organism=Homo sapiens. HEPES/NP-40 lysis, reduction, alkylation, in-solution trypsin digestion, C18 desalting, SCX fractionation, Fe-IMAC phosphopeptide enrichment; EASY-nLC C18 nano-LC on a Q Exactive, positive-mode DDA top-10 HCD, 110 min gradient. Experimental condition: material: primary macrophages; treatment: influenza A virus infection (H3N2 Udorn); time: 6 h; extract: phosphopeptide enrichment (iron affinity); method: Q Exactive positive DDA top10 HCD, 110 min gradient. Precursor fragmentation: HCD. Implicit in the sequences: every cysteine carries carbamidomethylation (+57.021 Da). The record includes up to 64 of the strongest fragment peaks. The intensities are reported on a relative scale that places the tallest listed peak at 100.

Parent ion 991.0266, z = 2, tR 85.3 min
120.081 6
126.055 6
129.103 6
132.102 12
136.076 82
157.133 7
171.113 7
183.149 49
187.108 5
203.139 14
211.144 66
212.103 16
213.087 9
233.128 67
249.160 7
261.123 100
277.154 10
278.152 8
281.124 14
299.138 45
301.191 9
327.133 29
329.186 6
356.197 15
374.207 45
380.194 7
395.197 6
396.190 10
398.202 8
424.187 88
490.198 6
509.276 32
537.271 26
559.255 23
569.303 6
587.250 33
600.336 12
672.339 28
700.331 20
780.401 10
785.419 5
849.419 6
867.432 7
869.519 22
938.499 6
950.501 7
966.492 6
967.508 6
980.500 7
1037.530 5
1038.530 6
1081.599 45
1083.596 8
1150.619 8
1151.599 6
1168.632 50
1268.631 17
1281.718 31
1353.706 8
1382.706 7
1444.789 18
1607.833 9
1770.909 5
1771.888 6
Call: LPYYYLSPDRIPNSVAI (confidence 0.99)
PTMs: none
Molecular formula: C94H141N21O26
Calculated mass: 1980.0357 Da
Mass error: +1.5 ppm
Explained intensity: 84%
Backbone bonds with an ion: 11 of 16
Source protein: Polyunsaturated fatty acid 5-lipoxygenase (ALOX5, P09917)
Residues: 658-674
Taxon: Homo sapiens
Neutral mass: 1980.039 Da
Order not fixed by the main ion series: L1-P2, P8-D9, P12-V15
Peaks accounted for: 132.102 y1, 136.076 Imm-Y, 171.113 int VA, 183.149 a2, 187.108 int SV, 203.139 y2, 211.144 b2, 212.103 int PN, 213.087 int PD, 233.128 int PY-CO, 249.160 int YL-CO, 261.123 int PY, 277.154 int YL, 281.124 int PNS-H2O, 299.138 int PNS, 327.133 int YY, 356.197 b3-H2O, 374.207 b3, 398.202 int PNSV, 424.187 int PYY, 490.198 int YYY, 509.276 a4, 537.271 b4, 587.250 int PYYY, 600.336 y6, 672.339 a5, 700.331 b5, 869.519 y8, 1081.599 y10, 1150.619 y11-H2O, 1151.599 y11-NH3, 1168.632 y11, 1268.631 b10, 1281.718 y12, 1444.789 y13, 1607.833 y14, 1770.909 y15